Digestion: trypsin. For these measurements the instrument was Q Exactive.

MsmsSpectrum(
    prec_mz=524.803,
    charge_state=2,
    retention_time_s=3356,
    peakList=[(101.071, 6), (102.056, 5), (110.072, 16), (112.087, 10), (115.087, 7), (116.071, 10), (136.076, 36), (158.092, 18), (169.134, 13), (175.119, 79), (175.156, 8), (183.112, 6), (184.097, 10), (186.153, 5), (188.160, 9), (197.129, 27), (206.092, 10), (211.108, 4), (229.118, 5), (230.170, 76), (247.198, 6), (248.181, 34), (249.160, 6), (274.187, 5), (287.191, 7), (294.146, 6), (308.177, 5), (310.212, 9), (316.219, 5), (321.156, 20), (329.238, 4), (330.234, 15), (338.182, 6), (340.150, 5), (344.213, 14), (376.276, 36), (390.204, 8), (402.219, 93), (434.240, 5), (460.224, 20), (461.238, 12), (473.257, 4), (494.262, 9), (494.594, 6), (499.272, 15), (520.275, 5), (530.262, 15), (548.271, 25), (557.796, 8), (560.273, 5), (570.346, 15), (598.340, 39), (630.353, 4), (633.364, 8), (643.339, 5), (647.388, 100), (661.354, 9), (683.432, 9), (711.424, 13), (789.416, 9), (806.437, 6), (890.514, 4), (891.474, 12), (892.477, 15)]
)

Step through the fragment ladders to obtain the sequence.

Taking the precursor at m/z 524.803 with its charge of 2+, we get a neutral mass of 1047.591 Da.

y fragments, read from the C-terminus, starting with one water and one proton (19.018):
y1 175.119: +156.101 = R
y2 338.182: +163.063 = Y
y ion 647.388: +309.206 = unidentified residues
What remains between the final y ion and the whole peptide (MH+)? 401.21 = a mass that would fit D + G, after taking off the terminal +229.16

From the N-terminus, the b series, with one proton (1.007) as its origin:
b1 287.191: +286.184 = G with the terminal +229.16
b2 402.219: +115.028 = D
b3 499.272: +97.053 = P
b4 598.340: +99.068 = V
b5 711.424: +113.084 = L/I
Step from the final b ion to the whole peptide (MH+ - H2O): 319.16 = a mass that would fit R + Y

Assigned peptide [TMT6plex]-GDPVIYR, theoretical mass 1047.592 Da. Caveat: nothing in these steps tells L from I.

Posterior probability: 99%
Peaks accounted for: y5 = 647.388, b2 = 402.219, y1 = 175.119, cleaved tag = 230.170, b4 = 598.340, imm(Y) = 136.076, int PV = 197.129, y2-NH3 = 321.156, y1-NH3 = 158.092, a4 = 570.346, b3 = 499.272, b5 = 711.424, int PV-CO = 169.134, imm(R-NH3) = 112.087, int PVI = 310.212, a5 = 683.432, b1 = 287.191, y2 = 338.182, y3-NH3 = 434.240